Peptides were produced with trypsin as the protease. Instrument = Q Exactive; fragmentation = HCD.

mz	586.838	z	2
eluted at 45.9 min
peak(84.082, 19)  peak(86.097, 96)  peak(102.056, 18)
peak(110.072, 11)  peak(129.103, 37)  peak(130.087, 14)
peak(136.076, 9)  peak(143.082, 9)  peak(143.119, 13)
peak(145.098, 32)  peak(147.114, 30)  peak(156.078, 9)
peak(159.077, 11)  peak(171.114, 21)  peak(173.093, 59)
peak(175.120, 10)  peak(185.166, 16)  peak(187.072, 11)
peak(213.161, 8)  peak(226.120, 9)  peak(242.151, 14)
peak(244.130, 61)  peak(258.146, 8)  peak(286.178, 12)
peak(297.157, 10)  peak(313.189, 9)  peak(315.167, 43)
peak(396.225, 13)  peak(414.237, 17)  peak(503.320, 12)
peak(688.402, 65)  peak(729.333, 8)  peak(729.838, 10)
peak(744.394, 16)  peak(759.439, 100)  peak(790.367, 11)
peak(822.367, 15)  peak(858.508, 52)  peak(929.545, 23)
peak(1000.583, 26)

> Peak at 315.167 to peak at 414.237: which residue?
gap=99.070; residue=valine (V); residue mass=99.068

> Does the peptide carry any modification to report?
None.

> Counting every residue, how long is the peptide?
Length: 13 residues.

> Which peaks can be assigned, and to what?
147.11 -> y1, 503.32 -> y5, 688.40 -> y7, 759.44 -> y8, 858.51 -> y9, 929.55 -> y10, 1000.58 -> y11, 173.09 -> b2, 244.13 -> b3, 315.17 -> b4, 414.24 -> b5, 129.10 -> y1-H2O, 130.09 -> y1-NH3, 226.12 -> b3-H2O, 297.16 -> b4-H2O, 396.23 -> b5-H2O, 145.10 -> a2, 143.08 -> internal AA, 143.12 -> internal AV-CO, 171.11 -> internal AV, 185.17 -> internal VI-CO, 213.16 -> internal VI, 242.15 -> internal AAV, 313.19 -> internal AAAV, 84.08 -> immonium K-NH3, 86.10 -> immonium L/I

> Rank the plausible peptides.
1) TAAAVAGQSGVIK [confident]

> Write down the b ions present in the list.
b2, b3, b4 and b5.

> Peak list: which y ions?
y1, y5, y7, y8, y9, y10 and y11.

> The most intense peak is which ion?
The ion at m/z 759.439 is y8, corresponding to the last 8 residues (AGQSGVIK), charge 1+.